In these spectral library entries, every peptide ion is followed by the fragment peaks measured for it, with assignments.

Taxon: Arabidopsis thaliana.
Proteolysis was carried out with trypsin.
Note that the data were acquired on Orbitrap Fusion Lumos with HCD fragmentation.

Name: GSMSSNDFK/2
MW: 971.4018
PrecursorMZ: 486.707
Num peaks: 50
110.070 32
117.065 134 a2
117.074 24
118.086 38
120.081 63 imm. F
127.086 30
129.102 206 y1-H2O
130.086 110 y1-NH3
135.272 28
136.063 27
136.075 44
143.081 57
145.060 135 b2
147.112 202 y1
158.092 49
159.077 27
175.119 87
185.164 30
187.143 238
191.084 105 int. SM-CO
197.129 46
219.079 60 int. SM
230.074 35
258.090 105 b3-H2O
258.144 38
260.198 50
261.155 42
265.603 29
272.171 247
294.181 407 y2
316.555 38
317.110 59 int. SND
335.345 33
404.143 107 int. SSND
409.209 93 y3
414.680 36 y7++
523.250 88 y4
589.288 45
589.781 48
610.283 275 y5
611.294 39
679.310 41 y6-H2O
697.317 999 y6
730.381 38
738.394 48
785.341 35
810.342 81 y7-H2O
828.359 247 y7
867.430 38
898.426 77
Match probability: 99%

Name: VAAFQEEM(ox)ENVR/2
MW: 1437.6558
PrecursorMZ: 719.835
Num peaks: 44
117.637 104
120.080 502 imm. F
122.056 122
129.102 307
143.118 329 a2
147.112 222
151.247 112
152.056 372
156.195 133
171.097 196
171.113 999 b2
174.700 133
175.118 244 y1
191.119 303
195.073 143
197.129 155
210.786 136
214.117 156 int. NV
228.134 185
234.240 133
242.150 823 b3
274.187 165 y2
365.901 145
368.412 164
405.593 149
483.264 203
501.266 235
596.341 231
599.769 193
614.357 246
664.304 198 y5
729.359 284
793.347 282 y6
858.397 660 y7-CH4SO
904.385 166 b8-H2O
922.396 901 b8
986.456 430 y8-CH4SO
1032.438 161 y8-H2O
1050.453 595 y8
1051.472 226
1133.520 359 y9-CH4SO
1197.509 302 y9
1204.569 271
1268.548 188 y10
Match probability: 99%

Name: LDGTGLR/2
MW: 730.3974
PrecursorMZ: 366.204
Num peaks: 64
115.086 15
116.070 20
116.703 15
117.347 16
120.080 60
126.961 18
129.101 57
130.086 33
136.075 22
145.096 67
147.112 28
155.117 28
158.092 62 y1-NH3
159.076 20 int. GT
162.503 21
164.106 21
173.092 31
173.129 51
175.118 302 y1
178.086 59
178.315 76
183.112 79
185.128 32
187.107 21
195.112 45
198.573 22
201.122 99 a2
204.133 27
215.140 24
219.148 65
221.128 102
225.095 21
229.122 36 b2
246.157 59
260.087 58
263.139 41
271.176 66 y2-NH3
285.011 27
288.202 168 y2
304.211 213
305.007 95
311.003 27
314.100 45
320.242 39
329.182 25 int. GTGL
335.222 21
345.180 32
345.224 29 y3
348.191 89
348.997 379
355.159 49
359.244 36
373.052 27
417.248 33
446.267 31 y4
486.267 46 y5-NH3
503.293 354 y5
504.280 364
559.359 48
573.305 44
600.311 72 y6-H2O
601.294 193 y6-NH3
618.321 999 y6
619.312 543
Match probability: 99%

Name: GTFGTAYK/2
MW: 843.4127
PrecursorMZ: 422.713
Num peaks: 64
113.071 213
120.080 999 imm. F
129.102 357 y1-H2O
130.086 141 y1-NH3
131.081 428 a2
131.118 40
136.076 166 imm. Y
141.065 123 b2-H2O
143.117 43
147.077 50
147.113 337 y1
150.111 33
159.076 193 b2
173.093 47 int. TA
173.128 61
175.119 98
177.103 44
178.314 69
185.164 261
196.144 85
197.129 217
201.087 80
201.123 61
204.134 113
212.103 147
214.155 82
215.138 59
219.113 45
221.128 118
229.118 55
233.164 69
240.134 57
242.150 69
260.139 66
275.173 161
288.134 102 b3-H2O
291.167 175
292.163 89 y2-H2O
306.146 92 b3
310.176 387 y2
328.198 56
359.174 72
361.267 63
363.724 49
365.181 68
377.182 41 int. FGTA
381.213 120 y3
404.252 64
405.254 151
406.231 75
414.236 122
472.287 61
473.290 108
482.263 129 y4
521.272 136 y5-H2O
522.234 62
539.285 646 y5
593.532 54
604.330 179
624.341 51
631.343 134
668.339 55 y6-H2O
686.354 465 y6
726.432 87
Match probability: 99%